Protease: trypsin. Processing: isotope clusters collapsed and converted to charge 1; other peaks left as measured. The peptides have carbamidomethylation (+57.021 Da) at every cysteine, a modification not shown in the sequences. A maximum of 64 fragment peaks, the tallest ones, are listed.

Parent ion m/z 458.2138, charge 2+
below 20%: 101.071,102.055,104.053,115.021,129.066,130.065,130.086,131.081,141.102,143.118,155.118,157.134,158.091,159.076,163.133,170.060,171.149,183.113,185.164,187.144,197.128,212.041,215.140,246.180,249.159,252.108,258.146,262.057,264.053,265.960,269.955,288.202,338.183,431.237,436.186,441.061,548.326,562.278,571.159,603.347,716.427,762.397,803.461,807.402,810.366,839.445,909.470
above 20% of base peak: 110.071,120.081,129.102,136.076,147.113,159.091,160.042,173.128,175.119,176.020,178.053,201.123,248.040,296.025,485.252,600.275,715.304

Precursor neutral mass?
914.413 Da. Working: subtract the proton mass 1.00728 from the m/z, then multiply by 2.

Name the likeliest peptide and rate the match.
SLDDFYR (prob. 98%)

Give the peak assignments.
Imm-F at 120.081 | Imm-Y at 136.076 | y1-NH3 at 158.091 | a2 at 173.128 | y1 at 175.119 | b2-H2O at 183.113 | b2 at 201.123 | y2 at 338.183 | y3 at 485.252 | y4 at 600.275 | y5 at 715.304